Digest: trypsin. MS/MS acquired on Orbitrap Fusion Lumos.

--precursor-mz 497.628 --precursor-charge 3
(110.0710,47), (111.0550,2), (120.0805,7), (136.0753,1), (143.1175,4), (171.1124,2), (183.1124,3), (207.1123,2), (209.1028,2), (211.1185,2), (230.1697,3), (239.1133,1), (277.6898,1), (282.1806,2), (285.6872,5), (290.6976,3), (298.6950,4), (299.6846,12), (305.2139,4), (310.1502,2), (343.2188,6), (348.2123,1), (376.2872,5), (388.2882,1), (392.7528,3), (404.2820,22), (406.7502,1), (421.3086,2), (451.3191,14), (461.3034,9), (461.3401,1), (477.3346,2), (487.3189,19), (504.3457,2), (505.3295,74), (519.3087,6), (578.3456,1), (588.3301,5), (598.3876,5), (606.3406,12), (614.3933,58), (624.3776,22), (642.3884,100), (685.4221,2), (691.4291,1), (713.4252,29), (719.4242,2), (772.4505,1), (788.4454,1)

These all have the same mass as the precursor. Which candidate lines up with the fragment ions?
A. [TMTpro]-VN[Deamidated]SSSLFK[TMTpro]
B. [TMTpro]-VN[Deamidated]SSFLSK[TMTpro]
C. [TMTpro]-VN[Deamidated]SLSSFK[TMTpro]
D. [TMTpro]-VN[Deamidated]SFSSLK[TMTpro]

C, i.e. [TMTpro]-VN[Deamidated]SLSSFK[TMTpro]. Count the b and y ions that match: 5 for A, 4 for B, 8 for C and 4 for D.

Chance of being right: 0.99
Identified fragments: 120.08 is immonium F, 305.21 is intact tag, 376.29 is a1+, 404.28 is b1+, 451.32 is y1+, 519.31 is b2+, 578.35 is a3+, 588.33 is b3-H2O+, 598.39 is y2+, 606.34 is b3+, 685.42 is y3+, 691.43 is a4+, 719.42 is b4+, 772.45 is y4+, 788.45 is b5-H2O+